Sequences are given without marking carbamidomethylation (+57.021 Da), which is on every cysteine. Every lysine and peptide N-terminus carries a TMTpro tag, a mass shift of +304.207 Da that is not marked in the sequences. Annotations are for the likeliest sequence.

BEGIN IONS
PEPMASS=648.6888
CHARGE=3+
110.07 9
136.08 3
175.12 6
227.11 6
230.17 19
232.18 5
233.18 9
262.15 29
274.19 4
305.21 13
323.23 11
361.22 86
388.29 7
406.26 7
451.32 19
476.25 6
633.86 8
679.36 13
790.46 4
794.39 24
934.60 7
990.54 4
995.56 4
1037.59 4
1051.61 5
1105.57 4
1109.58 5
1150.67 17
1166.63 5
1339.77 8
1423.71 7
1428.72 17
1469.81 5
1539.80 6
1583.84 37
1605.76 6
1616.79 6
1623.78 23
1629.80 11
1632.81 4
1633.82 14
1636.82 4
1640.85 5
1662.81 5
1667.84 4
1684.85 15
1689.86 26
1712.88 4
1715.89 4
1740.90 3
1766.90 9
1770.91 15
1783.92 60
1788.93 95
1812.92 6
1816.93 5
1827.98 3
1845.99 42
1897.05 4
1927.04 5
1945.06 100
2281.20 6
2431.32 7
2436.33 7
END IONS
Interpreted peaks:
274.19 y2+ +RV
361.22 y3+ +S
476.25 y4+ +D
1037.59 y6+ +KE
1150.67 y7+ +I
406.26 b1+ +T
679.36 b4+ +TGD
794.39 b5+ +D
1339.77 b7+ +IK
1583.84 b9+ +ED
790.46 int DIKE
305.21 whole tag
Candidate: TTGDDIKEDSRV (99%)
Chemical formula: C69[13C]14H140N18[15N]4O30
Calculated mass: 1943.0457 Da
Error: -0.6 ppm
Explained intensity: 24%
Bonds covered: 8 of 11
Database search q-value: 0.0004
Protein match: Monocarboxylate transporter 1 (SLC16A1, A0A9F2QXL6)
Protein's organism: Python bivittatus
Measured neutral mass: 1943.045 Da

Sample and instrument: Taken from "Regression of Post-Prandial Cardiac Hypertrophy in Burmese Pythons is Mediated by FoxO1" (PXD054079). This sample is of Python bivittatus origin. Sample details: material: heart ventricle tissue; mixed: pooled feeding timepoints (TMT multiplex). Proteolytic enzyme: trypsin. The measurements were made on Q Exactive HF-X. Note that fragments of known charge are reported as if singly charged.